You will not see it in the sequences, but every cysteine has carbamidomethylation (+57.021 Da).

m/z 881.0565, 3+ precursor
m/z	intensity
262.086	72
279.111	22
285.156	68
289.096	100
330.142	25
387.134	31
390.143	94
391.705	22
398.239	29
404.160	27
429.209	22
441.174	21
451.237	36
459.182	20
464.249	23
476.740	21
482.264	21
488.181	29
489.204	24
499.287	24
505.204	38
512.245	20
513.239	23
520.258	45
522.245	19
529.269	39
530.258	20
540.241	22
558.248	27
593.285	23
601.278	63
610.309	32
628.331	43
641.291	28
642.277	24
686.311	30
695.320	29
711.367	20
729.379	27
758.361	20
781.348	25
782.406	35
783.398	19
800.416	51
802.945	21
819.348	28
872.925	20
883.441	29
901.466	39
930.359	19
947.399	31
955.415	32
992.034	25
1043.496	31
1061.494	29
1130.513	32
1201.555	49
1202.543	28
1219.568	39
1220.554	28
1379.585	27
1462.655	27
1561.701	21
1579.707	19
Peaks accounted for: y(3) +CQP = 404.160, y(4) +T = 505.204, b(3) +QGV = 285.156, b(4) +L = 398.239, b(5) +T = 499.287, b(6) +E = 628.331, b(7) +T = 729.379, b(8) +A = 800.416, b(9) +T = 901.466, b(10) +C = 1061.494, b(12) +SA = 1219.568, b(13) +C = 1379.585, b(15) +TV = 1579.707, y(3)-NH3 = 387.134, y(4)-NH3 = 488.181, b(5)-NH3 = 482.264, b(7)-H2O = 711.367, b(8)-H2O = 782.406, b(8)-NH3 = 783.398, b(11)-H2O = 1130.513, b(12)-H2O = 1201.555, b(12)-NH3 = 1202.543, b(15)-H2O = 1561.701, internal TC = 262.086, internal CQ = 289.096, internal NSQ = 330.142, internal TCQ = 390.143, internal NSQV = 429.209, internal ENSQ = 459.182
Best hit: QGVLTETATCSACTVENSQVTCQP 0.99
PTMs: only the fixed ones
Elemental formula: C104H173N31O43S3
Calculated mass: 2640.1466 Da
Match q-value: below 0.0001
Source protein: Lipoprotein (MXAN_3274, Q1D7A0)
Protein positions: 104-127
Residues the ladder does not order: Q1-V3, S11-A12, T14-V15, E16-V20, C22-P24

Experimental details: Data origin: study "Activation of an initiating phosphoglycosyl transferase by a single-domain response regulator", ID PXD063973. The sample under study is from Myxococcus xanthus DK 1622. Sample conditions: strain: DK1622 background; material: cells. Protein cleavage by trypsin. Instrument = Orbitrap Exploris 480; fragmentation = HCD.